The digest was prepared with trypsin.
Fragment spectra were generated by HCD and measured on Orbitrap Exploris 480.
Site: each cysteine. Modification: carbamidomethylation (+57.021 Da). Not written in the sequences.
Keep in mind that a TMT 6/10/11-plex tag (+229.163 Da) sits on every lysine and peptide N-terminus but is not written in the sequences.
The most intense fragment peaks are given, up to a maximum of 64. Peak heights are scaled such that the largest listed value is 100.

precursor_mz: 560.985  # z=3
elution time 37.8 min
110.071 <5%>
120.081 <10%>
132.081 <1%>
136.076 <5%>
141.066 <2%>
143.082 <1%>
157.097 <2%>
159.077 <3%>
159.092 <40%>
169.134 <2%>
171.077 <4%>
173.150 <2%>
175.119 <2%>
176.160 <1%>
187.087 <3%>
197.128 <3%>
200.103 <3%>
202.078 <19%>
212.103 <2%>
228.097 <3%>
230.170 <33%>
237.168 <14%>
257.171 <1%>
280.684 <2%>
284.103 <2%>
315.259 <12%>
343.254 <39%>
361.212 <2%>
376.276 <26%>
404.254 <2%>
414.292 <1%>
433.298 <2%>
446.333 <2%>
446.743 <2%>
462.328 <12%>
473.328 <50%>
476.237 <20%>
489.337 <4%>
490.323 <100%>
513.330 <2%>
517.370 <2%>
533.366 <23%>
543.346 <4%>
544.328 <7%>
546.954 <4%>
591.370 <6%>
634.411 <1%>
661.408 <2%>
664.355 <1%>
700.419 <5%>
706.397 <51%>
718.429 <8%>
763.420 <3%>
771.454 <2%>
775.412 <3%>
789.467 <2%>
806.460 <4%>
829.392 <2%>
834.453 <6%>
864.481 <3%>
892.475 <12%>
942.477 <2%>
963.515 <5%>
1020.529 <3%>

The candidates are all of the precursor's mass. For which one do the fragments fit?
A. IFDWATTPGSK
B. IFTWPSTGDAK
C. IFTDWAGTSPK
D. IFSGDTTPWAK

IFTDWAGTSPK, listed as C.

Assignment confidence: confident, 99%
Assigned peaks: 120.081 = immonium F, 141.066 = int(GT-H2O), 159.077 = int(GT), 159.092 = immonium W, 230.170 = tag ion, 237.168 = y2²⁺, 280.684 = y3²⁺, 315.259 = a1, 343.254 = b1, 376.276 = y1, 462.328 = a2, 473.328 = y2, 490.323 = b2, 591.370 = b3, 661.408 = y4, 700.419 = y5-H2O, 706.397 = b4, 718.429 = y5, 771.454 = y6-H2O, 789.467 = y6, 864.481 = a5, 892.475 = b5, 963.515 = b6, 1020.529 = b7